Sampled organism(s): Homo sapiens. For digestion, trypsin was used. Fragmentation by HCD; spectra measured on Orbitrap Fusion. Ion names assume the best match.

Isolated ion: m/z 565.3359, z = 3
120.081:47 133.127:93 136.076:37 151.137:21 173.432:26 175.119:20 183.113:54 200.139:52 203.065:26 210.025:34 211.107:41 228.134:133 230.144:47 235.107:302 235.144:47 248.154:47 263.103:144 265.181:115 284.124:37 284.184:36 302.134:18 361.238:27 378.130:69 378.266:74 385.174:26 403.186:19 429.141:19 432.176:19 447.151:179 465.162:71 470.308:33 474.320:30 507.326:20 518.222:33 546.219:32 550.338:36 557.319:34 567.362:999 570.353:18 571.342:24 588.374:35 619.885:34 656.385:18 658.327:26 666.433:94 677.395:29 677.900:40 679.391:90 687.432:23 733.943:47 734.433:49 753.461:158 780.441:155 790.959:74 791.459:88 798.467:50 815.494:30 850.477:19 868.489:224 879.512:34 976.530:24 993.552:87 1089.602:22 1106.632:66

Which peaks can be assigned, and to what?
y1 +K[+4.0251]: 151.137
y2 +N: 265.181
y3 +I: 378.266
y6 +DSV: 679.391
y7 +T: 780.441
y8 +V: 879.512
y9 +N: 993.552
y10 +L: 1106.632
y11^2 +K[+4.0251]: 619.885
y12^2 +D: 677.395
y13^2 +L: 733.943
y14^2 +N: 790.959
b2 +IN: 228.134
b7: 815.494
y1-H2O: 133.127
y2-NH3: 248.154
y3-NH3: 361.238
y9-NH3: 976.530
y10-NH3: 1089.602
b2-NH3: 211.107
b5-H2O: 570.353
b5-NH3: 571.342
b7-NH3: 798.467
a2: 200.139
internal-DSV-H2O: 284.124
internal-DSV: 302.134
internal-VTDS: 403.186
internal-LDK[+4.0251]L: 474.320
y12^2 iso1: 677.900
y14^2 iso1: 791.459

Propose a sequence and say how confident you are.
1. INLDK[+4.0251]LNVTDSVINK[+4.0251]	0.99

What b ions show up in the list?
b2 and b7.

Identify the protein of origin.
Serine/threonine-protein kinase RIO1 (RIOK1, Q9BRS2), residues 120 to 134.

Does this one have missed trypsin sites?
There are none.

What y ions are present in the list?
y1, y2, y3, y6, y7, y8, y9, y10, y11, y12, y13 and y14.